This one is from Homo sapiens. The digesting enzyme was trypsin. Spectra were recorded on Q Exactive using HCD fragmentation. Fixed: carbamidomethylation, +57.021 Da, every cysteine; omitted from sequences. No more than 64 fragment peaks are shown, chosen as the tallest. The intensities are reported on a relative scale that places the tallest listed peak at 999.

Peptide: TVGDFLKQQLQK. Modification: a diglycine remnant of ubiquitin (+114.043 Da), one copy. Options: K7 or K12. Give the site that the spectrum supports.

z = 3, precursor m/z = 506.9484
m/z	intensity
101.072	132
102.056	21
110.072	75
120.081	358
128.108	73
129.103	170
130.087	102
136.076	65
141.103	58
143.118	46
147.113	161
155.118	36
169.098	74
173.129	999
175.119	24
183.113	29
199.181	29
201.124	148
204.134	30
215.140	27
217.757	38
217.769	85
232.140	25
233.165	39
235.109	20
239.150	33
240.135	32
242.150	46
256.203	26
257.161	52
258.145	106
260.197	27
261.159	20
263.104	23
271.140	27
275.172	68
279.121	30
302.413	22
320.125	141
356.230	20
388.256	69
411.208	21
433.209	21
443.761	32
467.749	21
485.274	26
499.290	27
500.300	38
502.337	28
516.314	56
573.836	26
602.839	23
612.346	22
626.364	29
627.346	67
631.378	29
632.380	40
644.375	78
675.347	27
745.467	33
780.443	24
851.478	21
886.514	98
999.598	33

The modification is located at K7, i.e. TVGDFLK(gg)QQLQK. Checked against y1+ at 147.113, y3+ at 388.256 and y5+ at 644.375: K7 fits, no fit for K12.

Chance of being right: 0.99
Labelled peaks: 101.072 [immonium Q] | 120.081 [immonium F] | 129.103 [y1-H2O+] | 130.087 [y1-NH3+] | 147.113 [y1+] | 173.129 [a2+] | 183.113 [b2-H2O+] | 201.124 [b2+] | 233.165 [FL-CO internal] | 235.109 [DF-CO internal] | 240.135 [b3-H2O+] | 242.150 [QL internal] | 257.161 [y2-H2O+] | 258.145 [b3+] | 261.159 [FL internal] | 263.104 [DF internal] | 275.172 [y2+] | 320.125 [GDF internal] | 356.230 [LK(gg) internal] | 388.256 [y3+] | 433.209 [GDFL internal] | 443.761 [y6++] | 499.290 [y4-NH3+] | 500.300 [y7++] | 516.314 [y4+] | 573.836 [y8++] | 612.346 [LK(gg)QQ internal] | 627.346 [y5-NH3+] | 644.375 [y5+] | 886.514 [y6+] | 999.598 [y7+]